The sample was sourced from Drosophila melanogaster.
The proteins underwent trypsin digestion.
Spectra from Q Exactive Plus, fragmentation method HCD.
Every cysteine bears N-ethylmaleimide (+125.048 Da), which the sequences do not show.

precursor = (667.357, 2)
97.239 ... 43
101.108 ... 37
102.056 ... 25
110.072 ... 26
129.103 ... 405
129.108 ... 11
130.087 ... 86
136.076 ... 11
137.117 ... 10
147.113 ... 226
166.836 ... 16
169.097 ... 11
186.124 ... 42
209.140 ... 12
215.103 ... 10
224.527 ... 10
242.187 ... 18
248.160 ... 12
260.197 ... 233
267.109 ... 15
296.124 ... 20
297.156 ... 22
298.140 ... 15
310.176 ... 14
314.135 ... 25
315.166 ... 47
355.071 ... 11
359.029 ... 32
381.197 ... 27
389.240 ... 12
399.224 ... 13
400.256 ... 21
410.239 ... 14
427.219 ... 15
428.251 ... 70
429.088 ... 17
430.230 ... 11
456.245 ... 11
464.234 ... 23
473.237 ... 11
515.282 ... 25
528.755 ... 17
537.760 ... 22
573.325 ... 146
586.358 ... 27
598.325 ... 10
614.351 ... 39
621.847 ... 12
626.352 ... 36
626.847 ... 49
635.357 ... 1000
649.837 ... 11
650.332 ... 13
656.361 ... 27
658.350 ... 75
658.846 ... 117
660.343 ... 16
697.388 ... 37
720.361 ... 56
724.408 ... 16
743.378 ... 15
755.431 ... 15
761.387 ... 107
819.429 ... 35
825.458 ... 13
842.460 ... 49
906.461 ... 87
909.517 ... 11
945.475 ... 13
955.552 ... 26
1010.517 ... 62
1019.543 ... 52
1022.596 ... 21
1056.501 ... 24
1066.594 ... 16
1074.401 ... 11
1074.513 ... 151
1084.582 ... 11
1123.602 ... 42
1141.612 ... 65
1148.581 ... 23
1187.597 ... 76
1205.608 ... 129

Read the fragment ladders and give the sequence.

Taking the precursor at m/z 667.357 with its charge of 2+, we get a neutral mass of 1332.699 Da.

y series | from C-terminus | start H2O + H+ (19.018):
y1 147.113: +128.095 = K
y2 260.197: +113.084 = L/I
y3 389.240: +129.043 = E
y5 573.325: +184.085 = a mass that would fit P + S
y6 720.361: +147.036 = M(+15.99)
y7 819.429: +99.068 = V
y8 906.461: +87.032 = S
y9 1019.543: +113.082 = L/I
y10 1148.581: +129.038 = E
y11 1205.608: +57.027 = G
Last y -> MH+ (whole peptide): 128.10 = K

b series | from N-terminus | start H+ (1.007):
b2 186.124: +185.117 = a mass that would fit G + K
b3 315.166: +129.042 = E
b4 428.251: +113.085 = L/I
b5 515.282: +87.031 = S
b6 614.351: +99.069 = V
b7 761.387: +147.036 = M(+15.99)
b9 945.475: +184.088 = a mass that would fit P + S
b10 1074.513: +129.038 = E
b11 1187.597: +113.084 = L/I
Difference between MH+ less water and the last b ion: 128.10 = K

So far the sequence reads KGELSVM[Oxidation][gap 184.088]ELK, with masses in place of the unread parts. L = Leu or Ile.

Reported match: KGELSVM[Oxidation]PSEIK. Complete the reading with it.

PS weighs 184.085, for the gap of 184.088.
Whole peptide: calculated 1332.696 Da, measured 1332.699.

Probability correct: 99%
Identified fragments: 147.113 [y1]; 260.197 [y2]; 389.240 [y3]; 573.325 [y5]; 720.361 [y6]; 819.429 [y7]; 906.461 [y8]; 1019.543 [y9]; 1148.581 [y10]; 1205.608 [y11]; 186.124 [b2]; 315.166 [b3]; 428.251 [b4]; 515.282 [b5]; 614.351 [b6]; 761.387 [b7]; 381.197 [b7++]; 945.475 [b9]; 473.237 [b9++]; 1074.513 [b10]; 537.760 [b10++]; 1187.597 [b11]; 129.103 [y1-H2O]; 130.087 [y1-NH3]; 242.187 [y2-H2O]; 656.361 [y6-CH4SO]; 755.431 [y7-CH4SO]; 842.460 [y8-CH4SO]; 955.552 [y9-CH4SO]; 1084.582 [y10-CH4SO]; 1141.612 [y11-CH4SO]; 169.097 [b2-NH3]; 297.156 [b3-H2O]; 298.140 [b3-NH3]; 410.239 [b4-H2O]; 697.388 [b7-CH4SO]; 743.378 [b7-H2O]; 464.234 [b9-H2O++]; 1010.517 [b10-CH4SO]; 1056.501 [b10-H2O]; 528.755 [b10-H2O++]; 1123.602 [b11-CH4SO]; 101.108 [a1]; 400.256 [a4]; 586.358 [a6]; 635.357 [parent-CH4SO++]; 658.350 [parent-H2O++]; 658.846 [parent-NH3++]; 296.124 [int. PSE-H2O]; 314.135 [int. PSE]; 427.219 [int. PSEI]; 102.056 [imm E]